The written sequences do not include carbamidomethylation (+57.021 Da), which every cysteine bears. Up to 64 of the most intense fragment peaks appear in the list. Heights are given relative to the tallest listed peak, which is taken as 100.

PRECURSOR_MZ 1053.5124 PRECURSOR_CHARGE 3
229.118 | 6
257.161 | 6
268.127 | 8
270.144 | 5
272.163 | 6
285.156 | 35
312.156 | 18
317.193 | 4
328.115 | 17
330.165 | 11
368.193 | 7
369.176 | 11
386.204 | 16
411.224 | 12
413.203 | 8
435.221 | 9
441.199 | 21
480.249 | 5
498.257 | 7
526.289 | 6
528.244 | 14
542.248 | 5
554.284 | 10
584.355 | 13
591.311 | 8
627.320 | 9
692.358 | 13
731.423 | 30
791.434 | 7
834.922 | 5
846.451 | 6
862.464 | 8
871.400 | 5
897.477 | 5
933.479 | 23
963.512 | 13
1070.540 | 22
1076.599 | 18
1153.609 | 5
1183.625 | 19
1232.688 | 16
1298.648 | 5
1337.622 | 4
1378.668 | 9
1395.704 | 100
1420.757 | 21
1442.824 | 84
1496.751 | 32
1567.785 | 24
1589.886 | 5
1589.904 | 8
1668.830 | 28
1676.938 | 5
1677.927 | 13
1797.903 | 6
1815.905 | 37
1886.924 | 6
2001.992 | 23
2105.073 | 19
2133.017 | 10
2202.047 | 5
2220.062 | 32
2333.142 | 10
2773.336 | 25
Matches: {"NGLTPDDLISMWFTATPDLHSDFPAVAAR": 0.99}
Calculated monoisotopic mass: 3157.5179 Da; Precursor mass error: -0.8 ppm; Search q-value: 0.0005; Protein match: chorismate mutase (aroH3, A0ABY3Z972); Position in protein: 35-63; Protein's organism: Streptomyces rimosus
What each peak is:
229.118 | 6 = internal-DL
257.161 | 6 = a3
268.127 | 8 = b3-NH3
270.144 | 5 = internal-ATP
272.163 | 6 = internal-GLT
285.156 | 35 = b3
312.156 | 18 = unassigned
317.193 | 4 = y3
328.115 | 17 = internal-PDD
330.165 | 11 = unassigned
368.193 | 7 = b4-H2O
369.176 | 11 = b4-NH3
386.204 | 16 = b4
411.224 | 12 = unassigned
413.203 | 8 = unassigned
435.221 | 9 = unassigned
441.199 | 21 = internal-PDDL
480.249 | 5 = unassigned
498.257 | 7 = unassigned
526.289 | 6 = unassigned
528.244 | 14 = unassigned
542.248 | 5 = unassigned
554.284 | 10 = internal-PDDLI
584.355 | 13 = y6
591.311 | 8 = unassigned
627.320 | 9 = unassigned
692.358 | 13 = unassigned
731.423 | 30 = y7
791.434 | 7 = unassigned
834.922 | 5 = y16^2
846.451 | 6 = y8
862.464 | 8 = unassigned
871.400 | 5 = unassigned
897.477 | 5 = unassigned
933.479 | 23 = y9
963.512 | 13 = unassigned
1070.540 | 22 = y10
1076.599 | 18 = unassigned
1153.609 | 5 = unassigned
1183.625 | 19 = y11
1232.688 | 16 = unassigned
1298.648 | 5 = y12
1337.622 | 4 = unassigned
1378.668 | 9 = y13-NH3
1395.704 | 100 = y13
1420.757 | 21 = unassigned
1442.824 | 84 = unassigned
1496.751 | 32 = y14
1567.785 | 24 = y15
1589.886 | 5 = unassigned
1589.904 | 8 = unassigned
1668.830 | 28 = y16
1676.938 | 5 = unassigned
1677.927 | 13 = unassigned
1797.903 | 6 = y17-H2O
1815.905 | 37 = y17
1886.924 | 6 = unassigned
2001.992 | 23 = y18
2105.073 | 19 = unassigned
2133.017 | 10 = y19
2202.047 | 5 = y20-H2O
2220.062 | 32 = y20
2333.142 | 10 = y21
2773.336 | 25 = y25

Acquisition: Source organism: Streptomyces rimosus subsp. rimosus. The peptides come from proteins digested with trypsin. Instrument = Q Exactive HF. These are deconvoluted peaks, so an ion of higher charge, the precursor included, can appear at its 1+ m/z.